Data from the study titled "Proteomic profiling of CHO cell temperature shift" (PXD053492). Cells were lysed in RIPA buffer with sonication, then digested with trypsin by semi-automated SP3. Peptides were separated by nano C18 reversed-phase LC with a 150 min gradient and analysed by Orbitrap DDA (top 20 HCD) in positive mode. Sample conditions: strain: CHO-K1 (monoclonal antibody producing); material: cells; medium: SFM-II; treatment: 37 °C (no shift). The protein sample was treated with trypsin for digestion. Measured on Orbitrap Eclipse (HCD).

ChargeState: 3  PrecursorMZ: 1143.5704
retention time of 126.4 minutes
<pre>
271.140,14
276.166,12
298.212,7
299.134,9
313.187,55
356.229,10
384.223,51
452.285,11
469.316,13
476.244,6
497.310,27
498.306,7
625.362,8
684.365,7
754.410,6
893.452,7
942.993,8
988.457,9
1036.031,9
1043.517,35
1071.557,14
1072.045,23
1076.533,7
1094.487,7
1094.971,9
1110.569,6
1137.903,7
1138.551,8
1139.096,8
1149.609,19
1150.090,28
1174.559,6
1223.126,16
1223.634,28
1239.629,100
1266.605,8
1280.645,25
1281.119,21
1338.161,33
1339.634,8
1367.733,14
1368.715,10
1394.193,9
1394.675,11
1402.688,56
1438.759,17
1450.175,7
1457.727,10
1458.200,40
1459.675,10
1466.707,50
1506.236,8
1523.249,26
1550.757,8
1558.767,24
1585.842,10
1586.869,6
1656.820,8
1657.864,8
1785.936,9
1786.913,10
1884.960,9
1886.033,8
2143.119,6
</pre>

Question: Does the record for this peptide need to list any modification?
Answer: The answer is no.

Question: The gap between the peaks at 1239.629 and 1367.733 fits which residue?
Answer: The difference is 128.104, which corresponds to lysine (K), residue mass 128.095.

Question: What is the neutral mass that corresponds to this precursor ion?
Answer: Computed: 3427.689 Da. Method: (m/z − 1.00728) × 3.

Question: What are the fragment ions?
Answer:
* 271.140 = int. AQA
* 276.166 = y2
* 313.187 = b3
* 356.229 = a4
* 384.223 = b4
* 469.316 = a5
* 476.244 = y4
* 497.310 = b5
* 625.362 = b6
* 684.365 = y12^2
* 754.410 = b7
* 893.452 = y16^2
* 942.993 = y17^2
* 1036.031 = y18^2
* 1043.517 = y9
* 1071.557 = y19^2
* 1137.903 = p-17^3
* 1149.609 = y21^2
* 1223.126 = y22^2
* 1223.634 = y22^2 iso1
* 1239.629 = y11
* 1280.645 = y23^2
* 1338.161 = y24^2
* 1367.733 = y12
* 1402.688 = y25^2
* 1438.759 = y13
* 1457.727 = y26-18^2
* 1458.200 = y26-17^2
* 1466.707 = y26^2
* 1523.249 = y27^2
* 1558.767 = y28^2
* 1585.842 = y14
* 1785.936 = y16
* 1884.960 = y17

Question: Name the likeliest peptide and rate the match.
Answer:
1) LAQALQEDDFGVAWVEAFAKPVPQVNEAETR (confident)

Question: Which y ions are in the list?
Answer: y2, y4, y9, y11, y12, y13, y14, y16, y17, y18, y19, y21, y22, y23, y24, y25, y26, y27 and y28.

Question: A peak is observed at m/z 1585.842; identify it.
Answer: m/z 1585.842 is labelled y14, which refers to the last 14 residues (FAKPVPQVNEAETR), charge 1+.